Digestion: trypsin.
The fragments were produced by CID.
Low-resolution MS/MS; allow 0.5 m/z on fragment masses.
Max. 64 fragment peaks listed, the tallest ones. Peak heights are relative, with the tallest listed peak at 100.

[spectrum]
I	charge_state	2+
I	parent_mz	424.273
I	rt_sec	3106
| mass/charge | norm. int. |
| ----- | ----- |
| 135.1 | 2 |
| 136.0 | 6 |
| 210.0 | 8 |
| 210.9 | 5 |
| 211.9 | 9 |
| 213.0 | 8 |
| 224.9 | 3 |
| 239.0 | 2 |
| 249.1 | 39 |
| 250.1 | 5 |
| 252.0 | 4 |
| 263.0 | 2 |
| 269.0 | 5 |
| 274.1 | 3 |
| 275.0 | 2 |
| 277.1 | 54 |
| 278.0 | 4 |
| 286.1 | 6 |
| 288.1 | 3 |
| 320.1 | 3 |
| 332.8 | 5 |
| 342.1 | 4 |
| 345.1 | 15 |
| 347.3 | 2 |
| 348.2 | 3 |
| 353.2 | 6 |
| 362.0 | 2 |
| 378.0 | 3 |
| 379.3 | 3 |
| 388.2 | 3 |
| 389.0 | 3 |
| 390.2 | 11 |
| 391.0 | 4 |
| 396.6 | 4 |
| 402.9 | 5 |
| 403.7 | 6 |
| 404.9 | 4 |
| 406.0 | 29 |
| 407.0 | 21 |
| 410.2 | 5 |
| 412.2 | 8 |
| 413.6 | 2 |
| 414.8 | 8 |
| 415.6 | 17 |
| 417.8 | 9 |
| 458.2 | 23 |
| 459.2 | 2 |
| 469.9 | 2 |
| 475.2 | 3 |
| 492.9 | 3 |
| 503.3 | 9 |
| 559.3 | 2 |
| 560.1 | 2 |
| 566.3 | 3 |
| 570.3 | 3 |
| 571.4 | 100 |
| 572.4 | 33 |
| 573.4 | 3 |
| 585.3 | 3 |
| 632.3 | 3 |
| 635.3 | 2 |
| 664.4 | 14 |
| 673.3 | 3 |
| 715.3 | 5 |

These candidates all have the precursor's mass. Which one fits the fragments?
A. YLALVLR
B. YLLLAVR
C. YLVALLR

It is B, YLLLAVR.

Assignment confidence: 0.95
Assigned peaks:
- 249.1: a2
- 274.1: y2
- 277.1: b2
- 345.1: y3
- 390.2: b3
- 458.2: y4
- 459.2: y4 isotope
- 503.3: b4
- 571.4: y5
- 572.4: y5 isotope
- 673.3: b6